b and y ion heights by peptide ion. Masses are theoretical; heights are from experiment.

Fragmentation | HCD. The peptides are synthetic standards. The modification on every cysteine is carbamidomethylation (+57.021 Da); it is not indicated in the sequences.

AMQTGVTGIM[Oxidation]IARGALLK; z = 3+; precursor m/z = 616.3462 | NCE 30
147.1128: 200 y1; 203.0849: 230 b2; 260.1969: 170 y2; 331.1435: 130 b3
373.2809: 40 y3; 421.2845: 20 y8 2+; 432.1911: 60 b4; 494.8022: 60 y9 2+
501.3395: 20 y5; 551.3443: 50 y10 2+; 579.8550: 350 y11 2+; 630.3788: 899 y12 2+
657.4406: 40 y6; 679.9130: 160 y13 2+; 708.4238: 789 y14 2+; 728.4777: 70 y7
758.9476: 999 y15 2+; 822.9769: 460 y16 2+; 841.5618: 60 y8; 988.5972: 100 y9
1101.6813: 20 y10; 1158.7028: 90 y11; 1259.7504: 70 y12

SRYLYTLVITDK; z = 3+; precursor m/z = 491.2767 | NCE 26
147.1128: 90 y1; 238.6394: 40 y4 2+; 262.1397: 100 y2; 288.1736: 80 y5 2+
344.7156: 50 y6 2+; 363.1874: 420 y3; 392.7030: 130 b6 2+; 395.2395: 30 y7 2+
407.2037: 30 b3; 449.2451: 30 b7 2+; 476.2715: 799 y4; 520.2878: 370 b4
575.3399: 999 y5; 683.3511: 350 b5; 688.4240: 390 y6; 784.3988: 529 b6
789.4716: 280 y7; 897.4828: 410 b7; 996.5513: 80 b8

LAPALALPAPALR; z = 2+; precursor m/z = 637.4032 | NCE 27
185.1284: 30 b2; 282.1812: 160 b3; 353.2183: 300 b4; 456.2929: 20 y4
466.3024: 340 b5; 527.3300: 20 y5; 537.3395: 160 b6; 545.3426: 480 y11 2+
580.8611: 30 y12 2+; 624.3828: 999 y6; 650.4236: 100 b7; 737.4669: 200 y7
808.5040: 220 y8; 921.5880: 70 y9; 992.6251: 20 y10; 1089.6779: 30 y11

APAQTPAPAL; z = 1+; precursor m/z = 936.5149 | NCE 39
169.0972: 879 b2; 203.1390: 70 y2; 240.1343: 210 b3; 300.1918: 999 y3
368.1928: 200 b4; 371.2289: 110 y4; 468.2816: 80 y5; 469.2405: 100 b5
566.2933: 30 b6; 569.3293: 20 y6; 637.3304: 20 b7

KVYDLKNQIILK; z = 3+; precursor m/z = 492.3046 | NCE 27
147.1128: 309 y1; 228.1707: 56 b2; 260.1969: 253 y2; 364.7369: 28 y6 2+
373.2809: 127 y3; 391.2340: 42 b3; 428.7844: 169 y7 2+; 431.2451: 28 b7 2+
485.3264: 999 y8 2+; 486.3650: 84 y4; 495.2744: 84 b8 2+; 506.2609: 450 b4
542.8398: 113 y9 2+; 551.8164: 127 b9 2+; 608.3585: 113 b10 2+; 614.4236: 113 y5
619.3450: 169 b5; 624.3715: 718 y10 2+; 664.9005: 42 b11 2+; 673.9058: 535 y11 2+
728.4665: 549 y6; 747.4399: 56 b6; 856.5615: 84 y7; 969.6455: 28 y8
989.5414: 28 b8; 1084.6725: 42 y9; 1102.6255: 28 b9

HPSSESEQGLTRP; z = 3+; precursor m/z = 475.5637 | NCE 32
116.0706: 110 y1; 235.1190: 450 b2; 243.6554: 20 y4 2+; 272.1717: 110 y2
313.1324: 10 b6 2+; 322.1510: 20 b3; 336.1954: 10 y6 2+; 373.2194: 410 y3
377.6537: 20 b7 2+; 409.1830: 50 b4; 470.1938: 40 b9 2+; 486.3035: 180 y4
538.2256: 250 b5; 543.3250: 999 y5; 625.2576: 220 b6; 671.3835: 270 y6
754.3002: 150 b7; 800.4261: 20 y7; 882.3588: 10 b8; 939.3802: 50 b9